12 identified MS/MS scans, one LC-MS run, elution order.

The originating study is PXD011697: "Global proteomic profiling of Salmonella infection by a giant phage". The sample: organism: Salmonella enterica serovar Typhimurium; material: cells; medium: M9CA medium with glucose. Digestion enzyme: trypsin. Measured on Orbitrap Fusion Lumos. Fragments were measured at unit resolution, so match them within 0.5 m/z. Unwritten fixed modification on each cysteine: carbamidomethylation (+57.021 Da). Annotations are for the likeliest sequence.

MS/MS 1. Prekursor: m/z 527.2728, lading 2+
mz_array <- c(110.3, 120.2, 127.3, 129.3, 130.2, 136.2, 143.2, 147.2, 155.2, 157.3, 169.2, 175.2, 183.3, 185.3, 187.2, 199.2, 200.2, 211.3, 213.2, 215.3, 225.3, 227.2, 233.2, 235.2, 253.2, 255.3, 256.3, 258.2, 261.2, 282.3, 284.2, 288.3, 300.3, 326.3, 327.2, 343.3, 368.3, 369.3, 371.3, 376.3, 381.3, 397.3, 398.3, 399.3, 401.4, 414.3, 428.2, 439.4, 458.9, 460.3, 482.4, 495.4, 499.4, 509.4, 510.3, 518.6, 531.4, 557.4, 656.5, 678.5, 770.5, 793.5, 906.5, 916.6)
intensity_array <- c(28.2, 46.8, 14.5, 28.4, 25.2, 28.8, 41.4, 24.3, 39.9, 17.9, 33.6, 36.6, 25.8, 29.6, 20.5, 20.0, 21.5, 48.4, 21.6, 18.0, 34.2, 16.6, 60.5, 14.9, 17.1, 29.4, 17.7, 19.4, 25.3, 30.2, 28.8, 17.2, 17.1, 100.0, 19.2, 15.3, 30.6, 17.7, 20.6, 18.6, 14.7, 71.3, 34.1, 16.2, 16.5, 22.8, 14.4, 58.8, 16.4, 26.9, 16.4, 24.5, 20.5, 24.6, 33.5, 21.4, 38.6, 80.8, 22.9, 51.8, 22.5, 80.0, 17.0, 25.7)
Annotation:
| m/z | ion |
|---|---|
| 175.2 | y1+ |
| 288.3 | y2+ |
| 460.3 | y4+ |
| 531.4 | y5+ |
| 678.5 | y6+ |
| 793.5 | y7+ |
| 397.3 | y7++ |
| 906.5 | y8+ |
| 261.2 | b2+ |
| 376.3 | b3+ |
| 371.3 | y3-H2O+ |
| 233.2 | a2+ |
| 518.6 | parent-H2O++ |
Best candidate: M[+15.9949]LDFAATLR
Est. probability: 0.99
Theoretical neutral mass: 1052.5325 Da; Bonds covered: 7 of 8; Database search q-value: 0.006

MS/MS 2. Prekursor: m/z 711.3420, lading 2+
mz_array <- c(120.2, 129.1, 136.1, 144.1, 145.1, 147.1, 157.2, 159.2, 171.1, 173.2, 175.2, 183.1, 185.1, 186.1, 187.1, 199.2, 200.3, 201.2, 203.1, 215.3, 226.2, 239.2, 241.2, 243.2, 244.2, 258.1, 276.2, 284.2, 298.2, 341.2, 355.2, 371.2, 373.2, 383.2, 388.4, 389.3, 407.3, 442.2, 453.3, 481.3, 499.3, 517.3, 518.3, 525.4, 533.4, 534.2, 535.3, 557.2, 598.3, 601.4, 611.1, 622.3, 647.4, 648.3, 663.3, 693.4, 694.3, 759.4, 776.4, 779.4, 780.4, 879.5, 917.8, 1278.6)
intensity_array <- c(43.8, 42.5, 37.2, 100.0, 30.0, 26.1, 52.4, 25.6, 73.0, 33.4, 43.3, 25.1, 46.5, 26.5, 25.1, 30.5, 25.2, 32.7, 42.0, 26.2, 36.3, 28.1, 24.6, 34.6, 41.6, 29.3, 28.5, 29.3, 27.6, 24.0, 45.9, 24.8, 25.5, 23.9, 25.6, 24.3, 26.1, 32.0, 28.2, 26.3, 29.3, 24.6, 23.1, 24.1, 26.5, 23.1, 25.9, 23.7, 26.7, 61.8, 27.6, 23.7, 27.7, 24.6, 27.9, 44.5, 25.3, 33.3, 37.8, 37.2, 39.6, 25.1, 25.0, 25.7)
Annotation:
| m/z | ion |
|---|---|
| 203.1 | y2+ |
| 388.4 | y4+ |
| 517.3 | y5+ |
| 759.4 | y7+ |
| 276.2 | b2+ |
| 407.3 | b3+ |
| 535.3 | b4+ |
| 663.3 | b5+ |
| 776.4 | b6+ |
| 185.1 | y2-H2O+ |
| 371.2 | y4-NH3+ |
| 499.3 | y5-H2O+ |
| 258.1 | b2-H2O+ |
| 120.2 | imm(F) |
Best candidate: QFMQQLEENAIA
Est. probability: 0.99
Theoretical neutral mass: 1420.6657 Da; Bonds covered: 8 of 11; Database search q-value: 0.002

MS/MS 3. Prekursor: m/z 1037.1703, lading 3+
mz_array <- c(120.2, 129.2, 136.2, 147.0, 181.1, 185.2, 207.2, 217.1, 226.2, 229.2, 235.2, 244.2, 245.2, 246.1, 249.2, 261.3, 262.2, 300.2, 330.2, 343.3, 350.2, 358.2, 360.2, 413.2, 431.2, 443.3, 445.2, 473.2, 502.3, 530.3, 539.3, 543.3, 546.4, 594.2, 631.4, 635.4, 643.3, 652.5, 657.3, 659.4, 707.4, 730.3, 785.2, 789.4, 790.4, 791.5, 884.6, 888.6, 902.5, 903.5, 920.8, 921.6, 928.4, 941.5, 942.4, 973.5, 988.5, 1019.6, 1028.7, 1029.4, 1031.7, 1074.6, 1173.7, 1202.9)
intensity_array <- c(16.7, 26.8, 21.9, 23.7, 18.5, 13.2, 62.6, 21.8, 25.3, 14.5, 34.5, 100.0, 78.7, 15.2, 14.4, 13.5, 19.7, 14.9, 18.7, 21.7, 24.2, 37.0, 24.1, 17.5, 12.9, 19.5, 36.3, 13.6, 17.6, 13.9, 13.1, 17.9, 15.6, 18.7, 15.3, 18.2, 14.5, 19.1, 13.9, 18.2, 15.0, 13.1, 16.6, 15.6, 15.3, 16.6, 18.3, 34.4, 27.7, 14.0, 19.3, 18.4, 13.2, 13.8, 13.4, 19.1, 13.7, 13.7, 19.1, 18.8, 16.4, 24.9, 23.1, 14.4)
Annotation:
| m/z | ion |
|---|---|
| 147.0 | y1+ |
| 244.2 | y2+ |
| 343.3 | y3+ |
| 652.5 | y6+ |
| 789.4 | y7+ |
| 902.5 | y8+ |
| 888.6 | y24+++ |
| 235.2 | b2+ |
| 350.2 | b3+ |
| 594.2 | b5+ |
| 707.4 | b6+ |
| 129.2 | y1-H2O+ |
| 226.2 | y2-H2O+ |
| 635.4 | y6-NH3+ |
| 217.1 | b2-H2O+ |
| 207.2 | a2+ |
| 120.2 | imm(F) |
| 903.5 | y8+ isotope |
Best candidate: SFDPM[+15.9949]ISETLVEVM[+15.9949]NAEGPQLHTHAVPK
Est. probability: 0.90
Theoretical neutral mass: 3108.4896 Da; Bonds covered: 11 of 27; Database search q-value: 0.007

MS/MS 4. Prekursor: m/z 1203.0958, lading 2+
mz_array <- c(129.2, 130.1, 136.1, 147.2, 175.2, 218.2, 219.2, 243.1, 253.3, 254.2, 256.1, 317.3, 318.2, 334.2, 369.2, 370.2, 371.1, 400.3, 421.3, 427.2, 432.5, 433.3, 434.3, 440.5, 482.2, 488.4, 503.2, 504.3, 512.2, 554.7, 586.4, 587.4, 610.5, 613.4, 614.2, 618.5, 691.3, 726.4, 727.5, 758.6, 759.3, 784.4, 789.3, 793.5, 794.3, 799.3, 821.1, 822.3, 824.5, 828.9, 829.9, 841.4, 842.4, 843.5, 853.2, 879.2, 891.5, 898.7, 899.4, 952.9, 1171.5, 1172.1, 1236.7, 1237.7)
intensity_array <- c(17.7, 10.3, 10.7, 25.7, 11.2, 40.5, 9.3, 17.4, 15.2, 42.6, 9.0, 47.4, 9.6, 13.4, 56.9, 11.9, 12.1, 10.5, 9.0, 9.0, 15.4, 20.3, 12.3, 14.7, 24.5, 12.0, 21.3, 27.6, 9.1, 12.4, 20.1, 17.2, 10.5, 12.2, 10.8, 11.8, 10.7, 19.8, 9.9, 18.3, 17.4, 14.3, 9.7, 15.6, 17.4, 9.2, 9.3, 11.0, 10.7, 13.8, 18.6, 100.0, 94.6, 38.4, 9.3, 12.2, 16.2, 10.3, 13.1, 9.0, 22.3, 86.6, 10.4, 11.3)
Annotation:
| m/z | ion |
|---|---|
| 147.2 | y1+ |
| 218.2 | y2+ |
| 317.3 | y3+ |
| 503.2 | y5+ |
| 891.5 | y9+ |
| 254.2 | b2+ |
| 369.2 | b3+ |
| 482.2 | b4+ |
| 613.4 | b5+ |
| 726.4 | b6+ |
| 841.4 | b7+ |
| 1236.7 | b11+ |
| 793.5 | b14++ |
| 129.2 | a1+ or y1-H2O+ |
| 136.1 | imm(Y) |
| 370.2 | b3+ isotope |
| 727.5 | b6+ isotope |
Best candidate: RPDLMIDGPLQYDAAVM[+15.9949]ADVAK
Est. probability: 0.99
Theoretical neutral mass: 2404.1767 Da; Bonds covered: 13 of 21; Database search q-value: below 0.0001

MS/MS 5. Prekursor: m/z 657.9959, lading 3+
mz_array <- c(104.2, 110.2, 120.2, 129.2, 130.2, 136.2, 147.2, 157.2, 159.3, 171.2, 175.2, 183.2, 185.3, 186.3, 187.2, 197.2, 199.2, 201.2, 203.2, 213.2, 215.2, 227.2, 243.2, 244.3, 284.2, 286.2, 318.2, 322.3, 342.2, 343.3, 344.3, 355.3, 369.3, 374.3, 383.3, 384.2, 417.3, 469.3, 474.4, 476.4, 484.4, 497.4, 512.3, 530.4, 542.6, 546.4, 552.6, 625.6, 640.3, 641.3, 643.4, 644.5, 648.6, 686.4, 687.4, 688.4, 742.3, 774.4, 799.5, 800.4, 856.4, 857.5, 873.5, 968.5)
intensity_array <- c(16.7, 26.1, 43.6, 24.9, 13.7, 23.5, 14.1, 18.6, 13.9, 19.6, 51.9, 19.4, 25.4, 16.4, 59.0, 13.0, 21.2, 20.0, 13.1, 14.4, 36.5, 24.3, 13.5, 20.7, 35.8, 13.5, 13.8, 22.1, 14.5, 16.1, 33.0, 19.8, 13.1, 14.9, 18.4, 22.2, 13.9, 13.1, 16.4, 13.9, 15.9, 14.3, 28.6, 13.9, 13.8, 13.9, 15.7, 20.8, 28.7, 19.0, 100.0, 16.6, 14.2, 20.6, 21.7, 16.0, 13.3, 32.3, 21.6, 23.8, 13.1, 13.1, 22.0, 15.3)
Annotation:
| m/z | ion |
|---|---|
| 147.2 | y1+ |
| 374.3 | y3+ |
| 546.4 | y5+ |
| 643.4 | y6+ |
| 322.3 | y6++ |
| 774.4 | y7+ |
| 873.5 | y8+ |
| 215.2 | b2+ |
| 344.3 | b3+ |
| 968.5 | b9+ |
| 742.3 | b14++ |
| 243.2 | y2-NH3+ |
| 197.2 | b2-H2O+ |
| 187.2 | a2+ |
| 104.2 | imm(M) |
| 644.5 | y6+ isotope |
Best candidate: TIELPEGVEMVMPGDNIK
Est. probability: 0.99
Theoretical neutral mass: 1970.9693 Da; Bonds covered: 10 of 17; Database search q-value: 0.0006

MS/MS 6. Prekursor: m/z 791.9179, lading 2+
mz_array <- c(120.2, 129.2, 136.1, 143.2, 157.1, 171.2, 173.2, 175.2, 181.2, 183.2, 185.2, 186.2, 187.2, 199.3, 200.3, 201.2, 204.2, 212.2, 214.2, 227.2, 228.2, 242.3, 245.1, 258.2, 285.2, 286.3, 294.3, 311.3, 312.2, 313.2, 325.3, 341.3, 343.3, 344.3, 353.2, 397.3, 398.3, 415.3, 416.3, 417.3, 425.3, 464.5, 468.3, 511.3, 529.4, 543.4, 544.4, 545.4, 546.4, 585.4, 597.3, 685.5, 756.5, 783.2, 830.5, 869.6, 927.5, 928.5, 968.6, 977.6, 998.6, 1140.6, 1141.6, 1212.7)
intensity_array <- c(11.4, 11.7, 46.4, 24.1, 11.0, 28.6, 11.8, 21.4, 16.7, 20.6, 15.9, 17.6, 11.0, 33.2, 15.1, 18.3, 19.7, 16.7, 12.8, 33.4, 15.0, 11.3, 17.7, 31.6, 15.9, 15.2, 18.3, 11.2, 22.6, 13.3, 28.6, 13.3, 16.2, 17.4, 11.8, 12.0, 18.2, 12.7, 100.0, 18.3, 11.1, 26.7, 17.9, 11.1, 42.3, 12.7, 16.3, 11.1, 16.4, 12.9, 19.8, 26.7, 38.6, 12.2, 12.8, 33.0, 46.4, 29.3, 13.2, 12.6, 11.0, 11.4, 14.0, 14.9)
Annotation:
| m/z | ion |
|---|---|
| 204.2 | y2+ |
| 416.3 | y4+ |
| 529.4 | y5+ |
| 685.5 | y7+ |
| 756.5 | y8+ |
| 869.6 | y9+ |
| 968.6 | y10+ |
| 1212.7 | y12+ |
| 201.2 | b2+ |
| 258.2 | b3+ |
| 129.2 | y1-H2O+ |
| 186.2 | y2-H2O+ |
| 511.3 | y5-H2O+ |
| 183.2 | b2-H2O+ |
| 353.2 | b4-H2O+ |
| 468.3 | b5-H2O+ |
| 597.3 | b6-H2O+ |
| 173.2 | a2+ |
| 343.3 | a4+ |
| 927.5 | a10+ |
| 783.2 | parent-H2O++ |
| 417.3 | y4+ isotope |
Best candidate: EAGIDEVIAGVLPDGK
Est. probability: 0.99
Theoretical neutral mass: 1581.8250 Da; Bonds covered: 10 of 15; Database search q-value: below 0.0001

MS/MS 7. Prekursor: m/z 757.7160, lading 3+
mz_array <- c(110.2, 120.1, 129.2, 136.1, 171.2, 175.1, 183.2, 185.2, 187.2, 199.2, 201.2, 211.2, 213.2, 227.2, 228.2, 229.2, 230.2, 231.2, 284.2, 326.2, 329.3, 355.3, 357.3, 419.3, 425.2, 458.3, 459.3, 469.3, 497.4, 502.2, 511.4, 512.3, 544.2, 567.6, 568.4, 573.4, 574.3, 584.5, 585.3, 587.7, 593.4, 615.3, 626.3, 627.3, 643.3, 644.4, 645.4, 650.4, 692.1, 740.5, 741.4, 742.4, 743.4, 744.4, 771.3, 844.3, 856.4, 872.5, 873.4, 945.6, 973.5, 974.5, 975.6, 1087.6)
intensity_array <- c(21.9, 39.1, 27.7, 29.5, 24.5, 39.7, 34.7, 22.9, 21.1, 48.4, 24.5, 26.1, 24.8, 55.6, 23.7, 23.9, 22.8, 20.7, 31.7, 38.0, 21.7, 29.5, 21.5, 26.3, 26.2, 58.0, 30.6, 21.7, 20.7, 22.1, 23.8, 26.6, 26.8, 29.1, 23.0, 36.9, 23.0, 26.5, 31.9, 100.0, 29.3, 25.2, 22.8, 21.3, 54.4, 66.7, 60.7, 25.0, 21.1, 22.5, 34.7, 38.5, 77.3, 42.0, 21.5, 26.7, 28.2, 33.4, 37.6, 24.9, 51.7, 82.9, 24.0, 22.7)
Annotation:
| m/z | ion |
|---|---|
| 175.1 | y1+ |
| 458.3 | y4+ |
| 573.4 | y5+ |
| 644.4 | y6+ |
| 743.4 | y7+ |
| 872.5 | y8+ |
| 973.5 | y9+ |
| 544.2 | y10++ |
| 742.4 | b7+ |
| 593.4 | b11++ |
| 626.3 | y6-H2O+ |
| 425.2 | b4-H2O+ |
| 201.2 | y3++ or b2-H2O+ |
| 120.1 | imm(F) |
| 744.4 | y7+ isotope |
Best candidate: FAHSNGQLNDTLTEVADGLLR
Est. probability: 0.99
Theoretical neutral mass: 2270.1291 Da; Bonds covered: 9 of 20; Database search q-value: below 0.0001

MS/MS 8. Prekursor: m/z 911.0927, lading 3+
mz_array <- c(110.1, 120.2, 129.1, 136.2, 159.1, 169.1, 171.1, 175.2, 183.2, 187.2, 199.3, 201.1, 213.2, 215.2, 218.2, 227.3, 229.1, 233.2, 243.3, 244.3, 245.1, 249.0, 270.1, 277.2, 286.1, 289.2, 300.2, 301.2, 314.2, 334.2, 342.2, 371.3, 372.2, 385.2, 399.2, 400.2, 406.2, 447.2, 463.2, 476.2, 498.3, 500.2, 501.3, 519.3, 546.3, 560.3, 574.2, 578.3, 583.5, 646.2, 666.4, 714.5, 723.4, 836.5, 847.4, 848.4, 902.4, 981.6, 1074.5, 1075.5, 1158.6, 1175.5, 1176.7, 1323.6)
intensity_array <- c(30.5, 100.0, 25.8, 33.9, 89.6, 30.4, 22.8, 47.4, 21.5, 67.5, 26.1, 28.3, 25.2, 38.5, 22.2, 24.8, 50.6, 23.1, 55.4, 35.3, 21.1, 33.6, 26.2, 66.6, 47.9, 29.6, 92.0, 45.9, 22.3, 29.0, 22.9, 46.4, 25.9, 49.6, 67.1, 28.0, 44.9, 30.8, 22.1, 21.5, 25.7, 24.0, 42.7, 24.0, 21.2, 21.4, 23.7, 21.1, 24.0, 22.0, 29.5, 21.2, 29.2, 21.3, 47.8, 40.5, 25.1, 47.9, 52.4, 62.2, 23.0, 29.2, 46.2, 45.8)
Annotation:
| m/z | ion |
|---|---|
| 218.2 | y2+ |
| 289.2 | y3+ |
| 583.5 | y5+ |
| 1158.6 | y10+ |
| 187.2 | b2+ |
| 334.2 | b3+ |
| 463.2 | b4+ |
| 129.1 | y1-H2O+ |
| 201.1 | y2-NH3+ |
| 169.1 | b2-H2O+ |
| 574.2 | b5-H2O+ |
| 159.1 | a2+ |
| 1075.5 | b19++ or b10-H2O+ |
| 110.1 | imm(H) |
| 120.2 | imm(F) |
Best candidate: SVFEELSGFPEHTILAEDM[+15.9949]FM[+15.9949]AAK
Est. probability: 0.90
Theoretical neutral mass: 2730.2557 Da; Bonds covered: 7 of 23; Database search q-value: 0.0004

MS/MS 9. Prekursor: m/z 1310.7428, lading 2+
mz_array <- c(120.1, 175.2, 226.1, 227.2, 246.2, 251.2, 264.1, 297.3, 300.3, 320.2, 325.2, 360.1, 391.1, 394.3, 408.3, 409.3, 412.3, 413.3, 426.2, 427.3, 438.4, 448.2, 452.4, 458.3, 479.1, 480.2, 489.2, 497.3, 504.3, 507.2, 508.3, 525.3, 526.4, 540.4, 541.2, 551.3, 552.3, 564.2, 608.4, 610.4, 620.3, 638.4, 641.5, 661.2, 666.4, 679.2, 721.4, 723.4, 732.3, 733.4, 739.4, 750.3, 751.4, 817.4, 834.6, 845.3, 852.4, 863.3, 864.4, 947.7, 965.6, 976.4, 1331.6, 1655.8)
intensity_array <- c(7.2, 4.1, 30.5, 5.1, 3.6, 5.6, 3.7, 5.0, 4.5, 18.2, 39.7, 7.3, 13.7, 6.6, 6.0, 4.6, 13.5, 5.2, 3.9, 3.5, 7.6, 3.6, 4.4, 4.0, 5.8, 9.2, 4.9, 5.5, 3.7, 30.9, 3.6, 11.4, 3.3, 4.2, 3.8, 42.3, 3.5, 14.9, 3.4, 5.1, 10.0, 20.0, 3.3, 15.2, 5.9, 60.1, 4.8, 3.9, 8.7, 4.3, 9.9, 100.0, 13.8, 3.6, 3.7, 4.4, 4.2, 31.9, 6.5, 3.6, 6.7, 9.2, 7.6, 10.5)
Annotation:
| m/z | ion |
|---|---|
| 175.2 | y1+ |
| 246.2 | y2+ |
| 480.2 | y4+ |
| 1331.6 | y13+ |
| 1655.8 | y16+ |
| 452.4 | b4+ |
| 638.4 | b6+ |
| 751.4 | b7+ |
| 965.6 | b9+ |
| 620.3 | b6-H2O+ |
| 610.4 | a6+ |
| 723.4 | a7+ |
| 551.3 | b5+ or y5+ |
Best candidate: LLPQVSLITPNLPEAAALLDAPHAR
Est. probability: 0.99
Theoretical neutral mass: 2619.4748 Da; Bonds covered: 8 of 24; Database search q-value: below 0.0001

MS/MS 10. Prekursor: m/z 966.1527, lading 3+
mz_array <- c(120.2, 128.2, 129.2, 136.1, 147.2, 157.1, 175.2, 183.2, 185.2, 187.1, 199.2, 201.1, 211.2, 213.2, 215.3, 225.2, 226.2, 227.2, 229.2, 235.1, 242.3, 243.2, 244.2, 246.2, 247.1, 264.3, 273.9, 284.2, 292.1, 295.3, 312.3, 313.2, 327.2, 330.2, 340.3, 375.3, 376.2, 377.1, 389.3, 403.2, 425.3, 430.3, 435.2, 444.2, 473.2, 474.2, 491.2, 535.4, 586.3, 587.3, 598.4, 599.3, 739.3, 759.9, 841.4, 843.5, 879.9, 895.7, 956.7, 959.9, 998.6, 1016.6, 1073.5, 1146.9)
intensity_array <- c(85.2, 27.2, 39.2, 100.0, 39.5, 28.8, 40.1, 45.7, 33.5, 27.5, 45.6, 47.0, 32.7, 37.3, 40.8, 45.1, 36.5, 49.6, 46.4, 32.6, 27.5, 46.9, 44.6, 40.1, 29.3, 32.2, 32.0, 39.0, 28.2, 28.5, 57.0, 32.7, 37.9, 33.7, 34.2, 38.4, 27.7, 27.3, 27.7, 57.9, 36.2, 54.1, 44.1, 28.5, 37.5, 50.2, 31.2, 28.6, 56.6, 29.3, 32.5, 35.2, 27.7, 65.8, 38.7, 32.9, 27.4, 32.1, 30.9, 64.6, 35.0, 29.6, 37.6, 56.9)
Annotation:
| m/z | ion |
|---|---|
| 175.2 | y1+ |
| 246.2 | y2+ |
| 430.3 | y4+ |
| 759.9 | y13++ |
| 895.7 | y16++ |
| 959.9 | y17++ |
| 1016.6 | y18++ |
| 1073.5 | y19++ |
| 1146.9 | y20++ |
| 292.1 | b2+ |
| 491.2 | b4+ |
| 157.1 | y1-H2O+ |
| 264.3 | a2+ |
| 120.2 | imm(F) |
| 136.1 | imm(Y) |
Best candidate: QYQALFNLEGVDLEFRDEALDAIAR
Est. probability: 0.90
Theoretical neutral mass: 2895.4403 Da; Bonds covered: 11 of 24; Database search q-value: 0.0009

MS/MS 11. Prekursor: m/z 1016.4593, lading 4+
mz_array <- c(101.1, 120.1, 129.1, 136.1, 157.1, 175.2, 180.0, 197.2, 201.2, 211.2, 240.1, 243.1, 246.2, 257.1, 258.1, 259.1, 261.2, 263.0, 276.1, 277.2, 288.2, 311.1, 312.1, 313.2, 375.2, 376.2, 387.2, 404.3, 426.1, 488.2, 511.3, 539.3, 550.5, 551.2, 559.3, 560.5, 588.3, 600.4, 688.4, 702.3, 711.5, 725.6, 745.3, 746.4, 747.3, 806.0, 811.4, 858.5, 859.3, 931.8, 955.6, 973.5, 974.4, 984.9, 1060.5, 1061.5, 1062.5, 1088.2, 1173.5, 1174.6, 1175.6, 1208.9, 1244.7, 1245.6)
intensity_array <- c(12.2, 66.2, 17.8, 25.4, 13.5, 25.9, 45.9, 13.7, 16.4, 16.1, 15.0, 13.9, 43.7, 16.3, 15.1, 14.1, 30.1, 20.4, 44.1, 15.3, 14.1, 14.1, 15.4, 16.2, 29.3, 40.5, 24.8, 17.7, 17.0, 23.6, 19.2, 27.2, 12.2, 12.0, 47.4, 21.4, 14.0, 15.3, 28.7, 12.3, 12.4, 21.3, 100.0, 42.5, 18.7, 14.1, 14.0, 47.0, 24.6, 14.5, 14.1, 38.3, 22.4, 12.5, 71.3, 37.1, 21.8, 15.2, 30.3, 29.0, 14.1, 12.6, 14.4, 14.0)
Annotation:
| m/z | ion |
|---|---|
| 175.2 | y1+ |
| 246.2 | y2+ |
| 375.2 | y3+ |
| 488.2 | y4+ |
| 559.3 | y5+ |
| 688.4 | y6+ |
| 745.3 | y7+ |
| 858.5 | y8+ |
| 973.5 | y9+ |
| 1060.5 | y10+ |
| 1173.5 | y11+ |
| 1244.7 | y12+ |
| 261.2 | b2+ |
| 376.2 | b3+ |
| 539.3 | b4+ |
| 702.3 | b5+ |
| 243.1 | b2-H2O+ |
| 1208.9 | y21++ or b20++ |
| 120.1 | imm(F) |
| 136.1 | imm(Y) |
| 560.5 | y5+ isotope |
| 746.4 | y7+ isotope |
| 859.3 | y8+ isotope |
| 974.4 | y9+ isotope |
| 1061.5 | y10+ isotope |
| 1245.6 | y12+ isotope |
Best candidate: IM[+15.9949]DYYDTSLETAIDHDNCLEFQQALSDIGEALEAR
Est. probability: 0.99
Theoretical neutral mass: 4061.8147 Da; Bonds covered: 16 of 34; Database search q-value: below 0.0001

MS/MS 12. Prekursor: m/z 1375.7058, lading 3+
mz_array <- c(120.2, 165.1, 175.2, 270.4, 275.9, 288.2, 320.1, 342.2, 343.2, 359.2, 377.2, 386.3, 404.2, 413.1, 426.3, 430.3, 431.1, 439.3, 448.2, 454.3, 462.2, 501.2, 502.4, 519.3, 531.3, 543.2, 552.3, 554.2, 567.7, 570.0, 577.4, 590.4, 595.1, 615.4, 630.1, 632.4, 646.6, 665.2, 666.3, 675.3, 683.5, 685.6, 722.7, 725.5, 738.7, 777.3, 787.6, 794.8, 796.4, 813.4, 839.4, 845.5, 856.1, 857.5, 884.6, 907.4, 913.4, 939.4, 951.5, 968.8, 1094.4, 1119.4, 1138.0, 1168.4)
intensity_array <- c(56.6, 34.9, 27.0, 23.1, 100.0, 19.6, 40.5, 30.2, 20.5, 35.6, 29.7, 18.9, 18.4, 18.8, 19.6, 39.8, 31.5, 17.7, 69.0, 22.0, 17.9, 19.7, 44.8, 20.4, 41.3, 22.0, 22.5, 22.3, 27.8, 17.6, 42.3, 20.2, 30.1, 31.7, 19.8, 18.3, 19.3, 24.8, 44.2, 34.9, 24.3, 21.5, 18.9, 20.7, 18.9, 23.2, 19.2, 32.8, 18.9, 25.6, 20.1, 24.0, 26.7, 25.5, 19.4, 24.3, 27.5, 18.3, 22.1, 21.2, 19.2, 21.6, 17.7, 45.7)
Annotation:
| m/z | ion |
|---|---|
| 675.3 | y6+ |
| 913.4 | y16++ |
| 1168.4 | y21++ |
| 275.9 | b2+ |
| 377.2 | b3+ |
| 595.1 | b5+ |
| 666.3 | b6+ |
| 907.4 | b8+ |
| 857.5 | y8-H2O+ |
| 359.2 | b3-H2O+ |
| 777.3 | b7-NH3+ |
| 448.2 | y4+ or b4+ |
| 120.2 | imm(F) |
Best candidate: FQTAFAQLADNLQSALAPILADHHFPAM[+15.9949]LTAEQVSTLK
Est. probability: 0.90
Theoretical neutral mass: 4124.1041 Da; Bonds covered: 8 of 37; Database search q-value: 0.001